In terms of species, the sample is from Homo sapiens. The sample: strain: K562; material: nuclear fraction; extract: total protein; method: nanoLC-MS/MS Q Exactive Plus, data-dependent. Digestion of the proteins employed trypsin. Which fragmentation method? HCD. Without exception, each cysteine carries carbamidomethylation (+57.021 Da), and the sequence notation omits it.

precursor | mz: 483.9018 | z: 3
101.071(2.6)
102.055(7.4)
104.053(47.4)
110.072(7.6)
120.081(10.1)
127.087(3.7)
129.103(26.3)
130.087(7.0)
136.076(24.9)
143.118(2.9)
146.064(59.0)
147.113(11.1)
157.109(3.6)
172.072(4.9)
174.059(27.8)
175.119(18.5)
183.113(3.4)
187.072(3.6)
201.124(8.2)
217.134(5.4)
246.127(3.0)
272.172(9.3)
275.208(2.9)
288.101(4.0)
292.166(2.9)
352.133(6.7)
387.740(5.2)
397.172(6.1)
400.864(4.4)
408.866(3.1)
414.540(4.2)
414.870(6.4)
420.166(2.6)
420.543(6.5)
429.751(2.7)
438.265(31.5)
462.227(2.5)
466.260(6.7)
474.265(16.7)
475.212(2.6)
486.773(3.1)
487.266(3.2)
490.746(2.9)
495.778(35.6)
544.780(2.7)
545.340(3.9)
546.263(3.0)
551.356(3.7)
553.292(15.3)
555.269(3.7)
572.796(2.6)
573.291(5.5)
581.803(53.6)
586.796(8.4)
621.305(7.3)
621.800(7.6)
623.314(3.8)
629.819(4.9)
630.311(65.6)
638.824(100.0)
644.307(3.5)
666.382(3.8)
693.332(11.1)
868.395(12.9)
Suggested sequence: [+42.0106]-MNGDDTFAKRPR - 99%
PTMs: acetylation on the N-terminus | From protein: Protein SSX1 (SSX1, Q16384) | Organism: Homo sapiens | Precursor neutral mass: 1448.684 Da
Ion assignments: 104.053 (Imm-M), 120.081 (Imm-F), 146.064 (a1), 157.109 (y1-H2O), 172.072 (internal NG), 174.059 (b1), 175.119 (y1), 272.172 (y2), 288.101 (b2), 387.740 (y6^2), 429.751 (y7-NH3^2), 438.265 (y7^2), 486.773 (y8-H2O^2), 487.266 (y8-NH3^2), 495.778 (y8^2), 544.780 (y9-NH3^2), 553.292 (y9^2), 572.796 (y10-H2O^2), 573.291 (y10-NH3^2), 581.803 (y10^2), 629.819 (y11-H2O^2), 630.311 (y11-NH3^2), 638.824 (y11^2)